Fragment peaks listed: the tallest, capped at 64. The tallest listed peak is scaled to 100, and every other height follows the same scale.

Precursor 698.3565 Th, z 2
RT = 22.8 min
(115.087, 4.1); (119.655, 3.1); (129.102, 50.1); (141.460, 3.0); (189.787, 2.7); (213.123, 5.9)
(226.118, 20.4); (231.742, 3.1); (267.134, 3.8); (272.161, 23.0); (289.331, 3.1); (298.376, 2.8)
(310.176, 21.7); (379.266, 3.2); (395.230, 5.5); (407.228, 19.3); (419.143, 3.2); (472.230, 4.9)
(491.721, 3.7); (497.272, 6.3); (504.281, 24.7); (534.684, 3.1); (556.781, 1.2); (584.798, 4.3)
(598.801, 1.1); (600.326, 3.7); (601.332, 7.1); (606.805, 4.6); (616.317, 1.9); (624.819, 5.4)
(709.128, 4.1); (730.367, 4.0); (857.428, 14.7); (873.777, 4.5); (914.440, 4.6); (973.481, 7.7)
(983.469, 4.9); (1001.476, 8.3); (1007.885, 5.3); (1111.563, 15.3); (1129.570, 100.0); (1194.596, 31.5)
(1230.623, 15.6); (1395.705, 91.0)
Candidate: REWKEQGSKTF
Est. probability: 99%
Mods: none | Error: +3.0 ppm | Intensity explained: 51% | Cleavages seen: 7 of 10 | Protein: Delta(24)-sterol reductase (DHCR24, Q15392) | Location: 79-89 | Precursor neutral mass: 1394.698 Da | Order not fixed by the main ion series: R1-W3, E5-Q6
Peak labels:
- y2, 267.134
- y3, 395.230
- b3, 472.230
- b9-17^2, 556.781
- b4, 600.326
- b10-18^2, 606.805
- b6, 857.428
- b7, 914.440
- a8, 973.481
- b8-18, 983.469
- b8, 1001.476
- b9-18, 1111.563
- b9, 1129.570
- b10, 1230.623
- parent, 1395.705

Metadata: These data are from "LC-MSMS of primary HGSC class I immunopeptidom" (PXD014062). The sample under study is from Homo sapiens. Survey of the MHC class I immunopeptidome of primary high-grade serous ovarian cancer tumors to find tumor-specific antigens, including those from non-exonic and aberrantly expressed sequences. Each tumor was analysed separately, with some tumors injected twice; there are no treatment or control groups. Experimental condition: material: ovarian tumor tissue; clinical group: high-grade serous ovarian carcinoma; extract: MHC class I immunoprecipitated peptides (W6/32). Keep in mind that nobody digested this sample with a protease before measuring it. Acquisition was done on Q Exactive HF.